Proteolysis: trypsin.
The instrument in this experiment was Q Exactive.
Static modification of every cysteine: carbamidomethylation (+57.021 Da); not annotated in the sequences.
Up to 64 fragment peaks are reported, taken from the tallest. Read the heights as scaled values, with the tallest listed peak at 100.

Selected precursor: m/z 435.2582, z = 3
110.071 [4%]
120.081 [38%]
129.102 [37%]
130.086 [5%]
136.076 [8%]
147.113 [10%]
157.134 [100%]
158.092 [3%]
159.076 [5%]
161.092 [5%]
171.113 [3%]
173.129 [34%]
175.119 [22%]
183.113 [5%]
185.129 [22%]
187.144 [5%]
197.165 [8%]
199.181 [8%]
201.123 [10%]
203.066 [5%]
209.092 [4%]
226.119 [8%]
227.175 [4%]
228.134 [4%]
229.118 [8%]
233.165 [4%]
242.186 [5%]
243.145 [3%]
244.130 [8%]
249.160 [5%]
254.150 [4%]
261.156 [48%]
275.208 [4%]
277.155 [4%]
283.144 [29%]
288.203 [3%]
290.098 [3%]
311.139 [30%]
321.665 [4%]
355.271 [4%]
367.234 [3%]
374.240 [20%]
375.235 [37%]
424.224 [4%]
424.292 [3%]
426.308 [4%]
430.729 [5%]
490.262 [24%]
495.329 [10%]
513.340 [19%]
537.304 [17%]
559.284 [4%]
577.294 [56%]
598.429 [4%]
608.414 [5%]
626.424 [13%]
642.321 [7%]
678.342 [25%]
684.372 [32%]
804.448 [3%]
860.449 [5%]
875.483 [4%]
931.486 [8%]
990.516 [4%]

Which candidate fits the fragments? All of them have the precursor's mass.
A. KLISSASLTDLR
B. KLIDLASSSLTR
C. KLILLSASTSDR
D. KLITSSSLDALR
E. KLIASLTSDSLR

Candidate E. How many b and y ions match? 4 for A, 3 for B, 3 for C, 4 for D and 11 for E.

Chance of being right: 99%
Annotated peaks: 175.119 y1 +R, 288.203 y2 +L, 375.235 y3 +S, 490.262 y4 +D, 577.294 y5 +S, 678.342 y6 +T, 242.186 b2 +KL, 355.271 b3 +I, 426.308 b4 +A, 513.340 b5 +S, 626.424 b6 +L, 158.092 y1-NH3, 559.284 y5-H2O, 860.449 y8-H2O, 430.729 y8-H2O(2+), 931.486 y9-H2O, 495.329 b5-H2O, 608.414 b6-H2O, 598.429 a6, 290.098 int. SDS